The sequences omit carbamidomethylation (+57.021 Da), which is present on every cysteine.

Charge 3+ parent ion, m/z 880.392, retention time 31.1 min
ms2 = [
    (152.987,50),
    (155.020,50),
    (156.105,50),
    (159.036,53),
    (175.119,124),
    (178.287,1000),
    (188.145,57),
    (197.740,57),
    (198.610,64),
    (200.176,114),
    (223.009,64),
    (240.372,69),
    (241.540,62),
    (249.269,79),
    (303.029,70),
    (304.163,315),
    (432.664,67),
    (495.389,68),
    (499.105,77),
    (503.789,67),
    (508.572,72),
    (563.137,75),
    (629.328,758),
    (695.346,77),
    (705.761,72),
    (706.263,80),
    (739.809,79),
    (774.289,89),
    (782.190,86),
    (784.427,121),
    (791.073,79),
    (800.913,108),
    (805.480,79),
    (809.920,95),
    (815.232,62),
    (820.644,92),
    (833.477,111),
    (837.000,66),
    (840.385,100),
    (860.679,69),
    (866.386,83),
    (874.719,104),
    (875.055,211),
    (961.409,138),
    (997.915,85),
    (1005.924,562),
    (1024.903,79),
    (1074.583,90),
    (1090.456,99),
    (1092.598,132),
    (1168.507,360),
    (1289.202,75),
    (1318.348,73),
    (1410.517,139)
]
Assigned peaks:
- y1, 175.119
- y2, 304.163
- y5, 629.328
- b12^2+, 695.346
- y11^2+, 705.761
- y11^2+ isotope, 706.263
- y12^2+, 774.289
- a7, 805.480
- b7, 833.477
- p-17^3+, 874.719
- p-17^3+ isotope, 875.055
- y8, 961.409
- b17^2+, 1005.924
- b10-18, 1074.583
- y9, 1090.456
- b10, 1092.598
- b20^2+, 1168.507
- y11, 1410.517
Best match: RLNHQAISATHCCECGDPIDER (fairly high, 90%)
Modified residues: only the fixed ones | Backbone bonds with an ion: 9 of 21 | Measured neutral mass: 2638.154 Da | Residues the ladder does not order: R1-I7, S8-T10, C15-D17, P18-D20

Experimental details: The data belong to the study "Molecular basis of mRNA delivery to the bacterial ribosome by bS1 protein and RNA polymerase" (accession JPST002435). Sample from Escherichia coli. Sample conditions: fraction: peptide SEC fraction 10. The digestion used trypsin. Instrument and fragmentation method: Orbitrap Fusion Lumos, HCD.